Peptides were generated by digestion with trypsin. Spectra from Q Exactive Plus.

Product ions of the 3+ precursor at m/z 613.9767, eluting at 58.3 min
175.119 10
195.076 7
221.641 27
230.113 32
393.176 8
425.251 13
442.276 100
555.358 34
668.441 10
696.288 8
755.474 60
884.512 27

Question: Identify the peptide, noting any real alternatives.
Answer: TQYSSEM[Oxidation]LESLLPGIR (prob. 99%)

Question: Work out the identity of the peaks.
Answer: {"175.119": "y1 +R", "442.276": "y4 +PGI", "221.641": "y4(2+)", "555.358": "y5 +L", "668.441": "y6 +L", "755.474": "y7 +S", "884.512": "y8 +E", "230.113": "b2 +TQ", "393.176": "b3 +Y", "696.288": "b6 +SSE", "425.251": "y4-NH3"}

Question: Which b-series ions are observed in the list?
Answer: b2, b3 and b6.